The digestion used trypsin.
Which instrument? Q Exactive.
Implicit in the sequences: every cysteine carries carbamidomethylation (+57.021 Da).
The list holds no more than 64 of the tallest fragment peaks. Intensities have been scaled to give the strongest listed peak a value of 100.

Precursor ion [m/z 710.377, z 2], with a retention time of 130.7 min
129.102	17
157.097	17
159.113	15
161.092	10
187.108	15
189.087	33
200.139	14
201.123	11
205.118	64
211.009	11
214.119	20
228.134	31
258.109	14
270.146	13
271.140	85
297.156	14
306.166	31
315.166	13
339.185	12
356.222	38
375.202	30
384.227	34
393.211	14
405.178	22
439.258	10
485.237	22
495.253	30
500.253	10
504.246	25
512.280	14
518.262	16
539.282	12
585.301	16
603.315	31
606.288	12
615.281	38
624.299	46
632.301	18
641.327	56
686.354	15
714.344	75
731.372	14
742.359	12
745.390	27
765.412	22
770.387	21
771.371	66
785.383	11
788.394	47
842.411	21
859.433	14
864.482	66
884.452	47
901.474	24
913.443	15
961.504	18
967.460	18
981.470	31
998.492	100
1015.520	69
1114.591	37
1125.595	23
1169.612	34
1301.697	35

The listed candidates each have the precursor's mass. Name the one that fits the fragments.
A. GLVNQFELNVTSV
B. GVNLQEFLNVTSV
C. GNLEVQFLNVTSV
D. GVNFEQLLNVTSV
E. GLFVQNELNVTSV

Candidate B.

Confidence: near certain, 99%
Explained peaks: 998.492 -> b9-NH3, 271.140 -> b3, 1015.520 -> b9, 771.371 -> b7-NH3, 205.118 -> y2, 641.327 -> b6, 884.452 -> b8-NH3, 788.394 -> b7, 624.299 -> b6-NH3, 1114.591 -> b10, 384.227 -> b4, 189.087 -> TS internal, 228.134 -> NL internal, 306.166 -> y3, 495.253 -> b5-NH3, 375.202 -> FLN internal, 504.246 -> EFLN internal, 901.474 -> b8, 485.237 -> NLQE internal, 405.178 -> QEF internal, 770.387 -> b7-H2O, 214.119 -> VN internal, 129.102 -> a2, 157.097 -> b2, 518.262 -> LQEF internal, 187.108 -> y2-H2O, 297.156 -> NVT-H2O internal, 512.280 -> b5, 200.139 -> NL-CO internal, 258.109 -> QE internal, 315.166 -> NVT internal, 201.123 -> VT internal, 161.092 -> TS-CO internal